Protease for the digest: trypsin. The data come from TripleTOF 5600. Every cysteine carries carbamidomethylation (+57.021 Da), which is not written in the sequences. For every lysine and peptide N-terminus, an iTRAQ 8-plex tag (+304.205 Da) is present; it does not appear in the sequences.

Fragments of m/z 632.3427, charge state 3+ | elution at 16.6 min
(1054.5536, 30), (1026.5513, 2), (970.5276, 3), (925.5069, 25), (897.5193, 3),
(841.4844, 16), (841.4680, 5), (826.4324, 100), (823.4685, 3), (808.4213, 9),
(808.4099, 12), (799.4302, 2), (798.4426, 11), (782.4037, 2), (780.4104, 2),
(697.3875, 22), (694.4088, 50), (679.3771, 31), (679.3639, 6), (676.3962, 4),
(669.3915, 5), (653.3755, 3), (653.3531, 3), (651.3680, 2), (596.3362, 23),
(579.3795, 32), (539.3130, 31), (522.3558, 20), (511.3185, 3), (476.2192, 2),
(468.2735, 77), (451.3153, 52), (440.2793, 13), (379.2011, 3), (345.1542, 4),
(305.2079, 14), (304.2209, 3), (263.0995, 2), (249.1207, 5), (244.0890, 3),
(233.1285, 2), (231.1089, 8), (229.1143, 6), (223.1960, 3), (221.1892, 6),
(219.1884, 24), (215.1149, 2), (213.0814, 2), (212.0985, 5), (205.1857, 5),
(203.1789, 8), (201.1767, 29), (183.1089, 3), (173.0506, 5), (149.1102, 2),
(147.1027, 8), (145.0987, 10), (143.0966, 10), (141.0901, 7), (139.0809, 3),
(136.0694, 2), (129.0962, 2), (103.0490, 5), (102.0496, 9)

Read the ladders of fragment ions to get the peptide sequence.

Precursor m/z 632.3427, charge 3+, neutral mass 1894.006 Da.

Reading the y ions from the C-terminus, with water plus a proton (19.018) as the start:
y1 451.3153: +432.2975 = K(+304.21)
y2 522.3558: +71.0405 = A
y3 579.3795: +57.0237 = G
y4 694.4088: +115.0293 = maybe D
y5 841.4680: +147.0592 = F
y6 970.5276: +129.0596 = E
What remains between the final y ion and the whole peptide (MH+)? 924.49 = a gap that this step does not resolve

b ladder as read from the N-terminus, with a proton (1.007) as the base:
b1 468.2735: +467.2662 = Y with the terminal +304.21
b2 539.3130: +71.0395 = A
b3 596.3362: +57.0232 = G
b4 697.3875: +101.0513 = T
b5 826.4324: +129.0449 = E
b6 925.5069: +99.0745 = V
b7 1054.5536: +129.0467 = E

Partial sequence: YAGTEVEF{115.0293}GAK.

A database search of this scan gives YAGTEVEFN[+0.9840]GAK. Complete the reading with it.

Gap 115.0293 -> N[+0.9840] (115.027)
The whole peptide comes to 1893.993 Da, against 1894.006 measured.

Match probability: 99%
Marked peaks: [(440.2793, "a1"), (451.3153, "y1"), (468.2735, "b1"), (511.3185, "a2"), (522.3558, "y2"), (539.3130, "b2"), (579.3795, "y3"), (596.3362, "b3"), (669.3915, "a4"), (676.3962, "y4-H2O"), (679.3771, "b4-H2O"), (694.4088, "y4"), (697.3875, "b4"), (808.4099, "b5-H2O"), (826.4324, "b5"), (841.4680, "y5"), (925.5069, "b6"), (970.5276, "y6"), (1026.5513, "a7"), (1054.5536, "b7")]